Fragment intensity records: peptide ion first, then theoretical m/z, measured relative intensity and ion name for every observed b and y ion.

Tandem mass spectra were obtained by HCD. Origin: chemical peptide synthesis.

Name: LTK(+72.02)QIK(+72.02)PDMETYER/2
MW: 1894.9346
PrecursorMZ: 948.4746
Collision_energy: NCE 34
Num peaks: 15
175.119 27 y1
215.139 5 b2
304.162 5 y2
415.255 9 b3
467.225 3 y3
543.314 13 b4
568.273 10 y4
656.398 3 b5
697.315 4 y5
828.356 29 y6
943.383 5 y7
1040.435 100 y8
1240.551 48 y9
1353.635 24 y10
1481.694 12 y11

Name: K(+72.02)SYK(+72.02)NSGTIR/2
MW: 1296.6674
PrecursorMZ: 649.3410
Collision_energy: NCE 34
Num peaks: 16
175.119 35 y1
288.155 28 b2
288.203 6 y2
389.251 4 y3
424.235 3 y7++
446.272 13 y4
451.219 25 b3
455.219 1 b7++
505.767 9 y8++
533.304 29 y5
647.347 81 y6
651.335 3 b4
765.378 1 b5
847.463 63 y7
1010.527 100 y8
1097.559 96 y9

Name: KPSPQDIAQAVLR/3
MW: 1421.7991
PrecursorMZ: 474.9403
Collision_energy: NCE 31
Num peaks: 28
157.097 7 b3++
175.119 58 y1
226.155 31 b2
229.658 1 y4++
269.653 1 b5++
288.203 22 y2
293.687 2 y5++
313.187 14 b3
327.166 22 b6++
383.708 3 b7++
387.271 40 y3
419.227 5 b8++
458.309 95 y4
518.775 3 b10++
538.298 13 b5
555.817 1 y10++
568.309 2 b11++
586.367 53 y5
599.333 1 y11++
653.325 100 b6
657.404 59 y6
766.409 44 b7
770.488 5 y7
837.446 17 b8
885.515 1 y8
965.505 2 b9
1036.542 1 b10
1135.611 1 b11

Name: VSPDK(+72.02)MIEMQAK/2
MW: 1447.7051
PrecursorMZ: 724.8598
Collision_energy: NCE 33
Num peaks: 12
147.113 17 y1
187.108 10 b2
218.150 8 y2
284.160 100 b3
346.208 3 y3
477.249 6 y4
606.292 5 y5
631.810 4 y10++
719.376 6 y6
850.416 5 y7
1050.532 3 y8
1165.559 3 y9

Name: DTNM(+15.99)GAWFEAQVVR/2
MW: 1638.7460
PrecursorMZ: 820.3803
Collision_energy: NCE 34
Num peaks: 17
175.119 40 y1
217.082 6 b2
274.187 10 y2
331.125 11 b3
373.256 8 y3
478.160 5 b4
501.314 8 y4
535.182 3 b5
572.352 28 y5
606.219 4 b6
701.394 32 y6
792.298 3 b7
848.462 75 y7
1034.542 100 y8
1105.579 24 y9
1162.600 60 y10
1309.636 7 y11

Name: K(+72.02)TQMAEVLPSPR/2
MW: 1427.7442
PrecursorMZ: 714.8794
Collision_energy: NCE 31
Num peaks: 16
175.119 85 y1
272.172 40 y2
302.171 81 b2
359.204 16 y3
430.230 67 b3
456.257 82 y4
561.270 14 b4
569.341 100 y5
632.307 41 b5
668.409 34 y6
797.452 49 y7
860.418 10 b7
868.489 83 y8
999.529 24 y9
1127.588 18 y10
1228.635 17 y11

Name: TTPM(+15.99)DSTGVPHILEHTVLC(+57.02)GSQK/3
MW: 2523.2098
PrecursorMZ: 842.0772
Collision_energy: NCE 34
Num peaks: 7
147.113 100 y1
181.605 26 y3++
203.103 68 b2
419.225 27 y4
447.191 21 b4
692.340 84 y6
816.888 25 b15++

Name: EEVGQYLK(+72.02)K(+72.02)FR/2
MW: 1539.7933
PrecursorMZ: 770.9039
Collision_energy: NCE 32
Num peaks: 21
175.119 47 y1
259.092 100 b2
322.187 49 y2
358.161 10 b3
418.255 13 y5++
499.787 4 y6++
510.256 1 b8++
522.303 52 y3
543.241 6 b5
592.327 1 y8++
641.861 4 y9++
706.304 3 b6
706.383 3 y10++
722.420 66 y4
819.388 2 b7
835.504 92 y5
998.567 89 y6
1126.625 17 y7
1183.647 93 y8
1282.715 30 y9
1411.758 1 y10

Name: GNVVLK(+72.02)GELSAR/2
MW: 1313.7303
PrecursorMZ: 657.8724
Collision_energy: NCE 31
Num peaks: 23
172.072 94 b2
175.119 88 y1
246.156 10 y2
271.140 97 b3
333.188 19 y3
342.208 11 b6++
370.208 33 b4
416.730 11 y7++
446.272 16 y4
473.272 10 y8++
483.293 6 b5
522.806 5 y9++
535.298 1 b10++
570.817 3 b11++
575.315 8 y5
632.336 95 y6
683.409 4 b6
740.430 5 b7
832.452 78 y7
869.473 2 b8
945.536 100 y8
982.557 2 b9
1044.605 41 y9

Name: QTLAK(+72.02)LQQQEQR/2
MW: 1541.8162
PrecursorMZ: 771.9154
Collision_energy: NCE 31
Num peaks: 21
175.119 37 y1
230.114 19 b2
303.178 26 y2
343.198 14 b3
408.702 1 y6++
414.235 33 b4
428.250 2 b7++
432.220 11 y3
465.244 3 y7++
560.279 29 y4
565.302 5 y8++
600.820 3 y9++
614.351 4 b5
688.337 33 y5
707.886 4 y11++
816.396 61 y6
929.480 100 y7
1129.596 47 y8
1200.633 47 y9
1313.717 22 y10
1414.765 5 y11

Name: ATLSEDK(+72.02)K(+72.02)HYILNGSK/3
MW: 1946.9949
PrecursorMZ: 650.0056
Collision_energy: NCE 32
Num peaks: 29
147.113 26 y1
173.092 51 b2
234.145 7 y2
286.176 2 b3
291.166 21 y3
373.208 2 b4
397.724 2 y7++
405.209 11 y4
466.253 8 y8++
502.251 11 b5
509.259 1 b8++
518.293 22 y5
566.311 5 y9++
631.377 10 y6
659.320 1 b10++
666.370 12 y10++
715.862 2 b11++
723.883 25 y11++
788.404 23 y12++
794.441 10 y7
829.425 2 b13++
831.920 100 y13++
888.462 52 y14++
931.500 21 y8
938.986 5 y15++
1017.510 4 b8
1131.616 4 y9
1430.716 2 b11
1446.759 2 y11

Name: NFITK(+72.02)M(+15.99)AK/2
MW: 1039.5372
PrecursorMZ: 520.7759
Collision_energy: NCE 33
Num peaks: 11
147.113 15 y1
218.150 6 y2
262.119 46 b2
333.678 4 y5++
365.185 25 y3
375.203 21 b3
390.220 4 y6++
565.301 24 y4
666.349 100 y5
779.433 89 y6
926.502 3 y7

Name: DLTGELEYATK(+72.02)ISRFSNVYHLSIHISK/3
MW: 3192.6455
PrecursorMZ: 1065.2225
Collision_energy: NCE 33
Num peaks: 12
147.113 27 y1
229.118 17 b2
330.166 35 b3
387.187 53 b4
516.230 30 b5
629.314 26 b6
647.314 10 b11++
758.357 30 b7
1097.610 11 y9
1130.560 8 b19++
1255.632 100 b21++
1293.621 26 b11

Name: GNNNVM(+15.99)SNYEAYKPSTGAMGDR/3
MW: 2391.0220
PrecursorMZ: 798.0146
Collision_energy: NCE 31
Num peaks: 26
172.072 19 b2
174.087 1 y3++
175.119 51 y1
286.115 1 b3
347.167 1 y3
397.677 2 y8++
400.158 9 b4
446.203 21 y9++
499.226 11 b5
510.251 28 y10++
591.782 10 y11++
606.266 9 y6
627.301 4 y12++
691.822 9 y13++
707.314 11 y7
794.346 13 y8
830.375 5 y15++
873.891 14 y16++
891.399 100 y9
947.409 28 y17++
996.943 26 y18++
1019.494 12 y10
1110.986 5 y20++
1182.557 8 y11
1253.594 11 y12
1545.700 3 y14